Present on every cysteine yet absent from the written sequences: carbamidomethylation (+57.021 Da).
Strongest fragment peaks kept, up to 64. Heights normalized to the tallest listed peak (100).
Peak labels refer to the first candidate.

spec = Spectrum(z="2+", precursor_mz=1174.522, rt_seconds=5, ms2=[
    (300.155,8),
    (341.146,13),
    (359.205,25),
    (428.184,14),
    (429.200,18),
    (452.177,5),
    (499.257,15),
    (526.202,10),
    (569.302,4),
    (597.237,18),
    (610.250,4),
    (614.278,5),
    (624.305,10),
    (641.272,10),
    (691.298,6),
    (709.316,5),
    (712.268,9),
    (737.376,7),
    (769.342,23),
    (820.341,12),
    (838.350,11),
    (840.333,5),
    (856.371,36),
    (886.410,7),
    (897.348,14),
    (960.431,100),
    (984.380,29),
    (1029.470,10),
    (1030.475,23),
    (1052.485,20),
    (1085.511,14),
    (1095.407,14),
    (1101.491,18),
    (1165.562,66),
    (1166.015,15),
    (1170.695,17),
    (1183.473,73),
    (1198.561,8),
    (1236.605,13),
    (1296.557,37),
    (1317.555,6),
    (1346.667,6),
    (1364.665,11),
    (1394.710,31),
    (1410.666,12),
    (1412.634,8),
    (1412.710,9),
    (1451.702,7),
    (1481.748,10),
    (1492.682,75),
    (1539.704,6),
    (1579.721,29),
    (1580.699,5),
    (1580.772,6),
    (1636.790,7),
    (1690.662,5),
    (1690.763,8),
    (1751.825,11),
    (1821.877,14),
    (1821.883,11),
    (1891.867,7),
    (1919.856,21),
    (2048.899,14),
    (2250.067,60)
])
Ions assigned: 359.205 -> y3 +PSR; 526.202 -> y4 +S[Phospho]; 597.237 -> y5 +A; 712.268 -> y6 +D; 840.333 -> y8 +GA; 897.348 -> y9 +G; 984.380 -> y10 +S; 1183.473 -> y12 +AQ; 1296.557 -> y13 +I; 1492.682 -> y15 +PV; 1579.721 -> y16 +S; 1919.856 -> y19 +PDQ; 960.431 -> y19^2; 2048.899 -> y20 +E; 300.155 -> b3 +AEV; 429.200 -> b4 +E; 641.272 -> b6 +PD; 769.342 -> b7 +Q; 856.371 -> b8 +S; 1052.485 -> b10 +PV; 1165.562 -> b11 +I; 1236.605 -> b12 +A; 1364.665 -> b13 +Q; 1451.702 -> b14 +S; 1636.790 -> b17 +GGA; 1751.825 -> b18 +D; 499.257 -> y5-H3PO4; 886.410 -> y10-H3PO4; 1095.407 -> y11-NH3; 1085.511 -> y12-H3PO4; 1198.561 -> y13-H3PO4; 1394.710 -> y15-H3PO4; 1481.748 -> y16-H3PO4; 1690.763 -> y17-NH3; 1821.877 -> y19-H3PO4; 838.350 -> b8-H2O; 1346.667 -> b13-H2O; 1891.867 -> b20-H3PO4; 1166.015 -> p-NH3^2; 341.146 -> int(PDQ)
Matches:
1. AEVEPDQSPVIAQSGGADAS[Phospho]PSR [0.98]
Calculated monoisotopic mass: 2347.0329 Da
Bonds covered: 15 of 22
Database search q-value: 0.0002
Measured neutral mass: 2347.029 Da

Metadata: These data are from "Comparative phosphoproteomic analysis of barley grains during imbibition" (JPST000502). Sample details: organism: Hordeum vulgare; strain: Golden Promise; material: embryo; extract: phosphopeptide enrichment (HAMMOC, titania). Protein digestion was performed with trypsin. The experiment used TripleTOF 5600 as its mass spectrometer.